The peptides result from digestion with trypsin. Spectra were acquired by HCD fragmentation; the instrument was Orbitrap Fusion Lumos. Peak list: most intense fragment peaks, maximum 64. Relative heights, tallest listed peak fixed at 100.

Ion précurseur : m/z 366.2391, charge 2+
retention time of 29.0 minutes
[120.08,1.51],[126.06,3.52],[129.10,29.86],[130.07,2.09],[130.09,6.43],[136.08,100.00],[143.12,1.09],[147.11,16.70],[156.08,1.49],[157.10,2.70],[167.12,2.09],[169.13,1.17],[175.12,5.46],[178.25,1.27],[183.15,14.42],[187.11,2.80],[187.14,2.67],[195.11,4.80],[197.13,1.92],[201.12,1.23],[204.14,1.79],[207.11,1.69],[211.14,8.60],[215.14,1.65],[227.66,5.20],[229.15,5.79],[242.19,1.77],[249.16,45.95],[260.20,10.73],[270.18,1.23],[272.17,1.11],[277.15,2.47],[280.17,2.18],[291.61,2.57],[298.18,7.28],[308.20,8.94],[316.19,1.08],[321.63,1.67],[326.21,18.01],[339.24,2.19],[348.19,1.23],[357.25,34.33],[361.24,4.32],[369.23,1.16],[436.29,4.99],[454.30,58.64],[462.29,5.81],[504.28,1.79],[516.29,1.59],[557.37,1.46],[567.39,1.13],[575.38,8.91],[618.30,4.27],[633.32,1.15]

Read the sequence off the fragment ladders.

The uncharged mass of the precursor at m/z 366.2391 (2+) is 730.464 Da.

Reading from the C-terminal end, the y series starts at water plus a proton (19.018):
y1 147.11: +128.09 = K
y2 260.20: +113.09 = L/I
y3 361.24: +101.04 = T
y4 462.29: +101.05 = T
y5 575.38: +113.09 = L/I
Subtract the last y ion from the whole peptide (MH+): 156.09 = a gap, perhaps R, or G + V

Beginning at a proton (1.007), read the b ions from the N-terminus:
b? 157.10: +156.09 = a gap, perhaps R, or G + V
b? 270.18: +113.08 = L/I

Partial sequence: (156.09 Da)LTTLK. Read L as L or I.

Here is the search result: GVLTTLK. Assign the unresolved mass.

156.09 Da is GV, whose residues add up to 156.090.
Total: 730.459 Da calculated, 730.464 Da from the precursor.

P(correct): 90%
Ion assignments:
  129.10 a_2
  130.09 y_1-NH3
  147.11 y_1
  157.10 b_2
  242.19 a_3
  260.20 y_2
  270.18 b_3
  361.24 y_3
  462.29 y_4
  557.37 y_5-H2O
  575.38 y_5